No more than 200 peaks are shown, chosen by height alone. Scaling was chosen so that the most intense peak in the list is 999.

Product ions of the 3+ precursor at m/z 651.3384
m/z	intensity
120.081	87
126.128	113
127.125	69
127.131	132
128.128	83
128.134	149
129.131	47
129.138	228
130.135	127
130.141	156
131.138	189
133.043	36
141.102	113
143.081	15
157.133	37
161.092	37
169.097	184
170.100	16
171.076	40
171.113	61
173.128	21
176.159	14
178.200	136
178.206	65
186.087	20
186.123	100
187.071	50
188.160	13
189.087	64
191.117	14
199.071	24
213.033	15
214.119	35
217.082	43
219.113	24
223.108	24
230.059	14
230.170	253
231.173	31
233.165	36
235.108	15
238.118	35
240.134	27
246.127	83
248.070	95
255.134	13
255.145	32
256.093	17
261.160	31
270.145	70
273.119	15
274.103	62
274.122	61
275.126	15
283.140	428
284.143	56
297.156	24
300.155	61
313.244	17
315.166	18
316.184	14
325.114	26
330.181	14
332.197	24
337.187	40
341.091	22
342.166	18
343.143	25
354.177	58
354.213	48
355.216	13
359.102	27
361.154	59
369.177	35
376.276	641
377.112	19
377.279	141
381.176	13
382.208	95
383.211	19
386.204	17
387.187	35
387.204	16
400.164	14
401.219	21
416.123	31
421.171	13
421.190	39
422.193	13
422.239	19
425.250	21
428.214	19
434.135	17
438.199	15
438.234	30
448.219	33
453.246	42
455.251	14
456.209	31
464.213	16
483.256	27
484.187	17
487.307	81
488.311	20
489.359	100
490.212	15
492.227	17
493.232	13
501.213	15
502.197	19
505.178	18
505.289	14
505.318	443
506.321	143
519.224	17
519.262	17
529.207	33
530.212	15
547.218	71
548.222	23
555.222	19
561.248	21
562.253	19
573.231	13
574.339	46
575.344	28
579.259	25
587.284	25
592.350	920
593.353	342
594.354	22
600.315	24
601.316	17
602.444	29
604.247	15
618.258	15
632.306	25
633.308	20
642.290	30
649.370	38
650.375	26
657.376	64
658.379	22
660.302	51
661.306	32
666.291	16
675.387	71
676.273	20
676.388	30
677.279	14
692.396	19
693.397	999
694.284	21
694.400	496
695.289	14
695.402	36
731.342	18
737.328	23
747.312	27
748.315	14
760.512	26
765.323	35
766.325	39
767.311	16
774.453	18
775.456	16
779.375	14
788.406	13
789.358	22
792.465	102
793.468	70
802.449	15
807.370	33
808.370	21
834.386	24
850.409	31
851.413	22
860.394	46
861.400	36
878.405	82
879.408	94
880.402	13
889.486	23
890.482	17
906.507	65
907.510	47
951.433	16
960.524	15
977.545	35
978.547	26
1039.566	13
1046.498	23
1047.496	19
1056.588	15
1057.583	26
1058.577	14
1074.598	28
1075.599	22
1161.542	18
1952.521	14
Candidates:
  LGESC[Carbamidomethyl]IFAPANVTSEK[TMT6plex] (prob. 0.99)
Molecular formula: C82[13C]4H139N20[15N]O28S | Calculated monoisotopic mass: 1950.9924 Da | Precursor error: +0.5 ppm | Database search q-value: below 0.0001 | Species: Mus musculus | Stretches of unproven order: L1-G2
Labelled peaks: 120.081 immonium F; 126.128 reporter ion; 127.125 reporter ion; 127.131 reporter ion; 128.128 reporter ion; 128.134 reporter ion; 129.131 reporter ion; 129.138 reporter ion; 130.135 reporter ion; 130.141 reporter ion; 131.138 reporter ion; 133.043 immonium C(cam); 141.102 int(AP-CO); 161.092 int(TS-CO); 169.097 int(AP); 170.100 int(AP) isotope; 171.076 int(TS-H2O); 171.113 b2+; 186.087 int(AN); 186.123 int(NV-CO); 187.071 int(GE); 189.087 int(TS); 191.117 int(FA-CO); 199.071 int(ES-H2O); 214.119 int(NV); 217.082 int(ES); 219.113 int(FA); 230.059 int(SC[Carbamidomethyl]-H2O); 230.170 tag ion; 231.173 tag ion isotope; 233.165 int(IF-CO); 240.134 int(APA); 246.127 int(C[Carbamidomethyl]I-CO); 248.070 int(SC[Carbamidomethyl]); 256.093 int(GES-H2O); 261.160 int(IF); 274.103 int(GES); 274.122 int(C[Carbamidomethyl]I); 275.126 int(C[Carbamidomethyl]I) isotope; 283.140 int(PAN); 284.143 int(PAN) isotope; 297.156 int(NVT-H2O); 300.155 b3+; 315.166 int(NVT); 332.197 int(IFA); 343.143 int(SC[Carbamidomethyl]I-H2O); 354.177 int(APAN); 359.102 int(ESC[Carbamidomethyl]-H2O); 361.154 int(SC[Carbamidomethyl]I); 369.177 b4-H2O+; 376.276 y1+; 377.112 int(ESC[Carbamidomethyl]); 377.279 y1+ isotope; 382.208 int(PANV); 383.211 int(PANV) isotope; 386.204 int(ANVT); 387.187 b4+; 387.204 int(FAPA); 421.190 int(C[Carbamidomethyl]IF); 422.193 int(C[Carbamidomethyl]IF) isotope; 434.135 int(GESC[Carbamidomethyl]); 483.256 int(PANVT); 487.307 y2-H2O+; 488.311 y2-H2O+ isotope; 492.227 int(C[Carbamidomethyl]IFA); 505.318 y2+; 506.321 y2+ isotope; 519.224 a5+; 529.207 b5-H2O+; 530.212 b5-H2O+ isotope; 547.218 b5+; 548.222 b5+ isotope; 574.339 y3-H2O+; 575.344 y3-H2O+ isotope; 592.350 y3+; 593.353 y3+ isotope; 594.354 y3+ 2nd isotope; 632.306 a6+; 633.308 a6+ isotope; 642.290 b6-H2O+; 660.302 b6+; 661.306 b6+ isotope; 675.387 y4-H2O+; 676.388 y4-H2O+ isotope; 693.397 y4+; 694.400 y4+ isotope; 695.402 y4+ 2nd isotope; 774.453 y5-H2O+; 775.456 y5-H2O+ isotope; 779.375 a7+; 789.358 b7-H2O+; 792.465 y5+; 793.468 y5+ isotope; 807.370 b7+; 808.370 b7+ isotope; 850.409 a8+; 851.413 a8+ isotope; 860.394 b8-H2O+; 861.400 b8-H2O+ isotope; 878.405 b8+; 889.486 y6-NH3+; 890.482 y6-NH3+ isotope; 906.507 y6+; 907.510 y6+ isotope; 960.524 y7-NH3+; 977.545 y7+; 978.547 y7+ isotope; 1046.498 b10+; 1047.496 b10+ isotope; 1056.588 y8-H2O+; 1074.598 y8+; 1075.599 y8+ isotope

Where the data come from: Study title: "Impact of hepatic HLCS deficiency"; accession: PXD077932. Sample from Mus musculus. Recorded for this sample: run type: fraction series; material: liver; genotype: Hlcs floxed; time: 24 h fasted; tmt mix: eGFP-injected control and iCre-injected Hlcs liver knockout; fraction: 15. Proteolysis was carried out with trypsin. Setup: Orbitrap Fusion Lumos, HCD.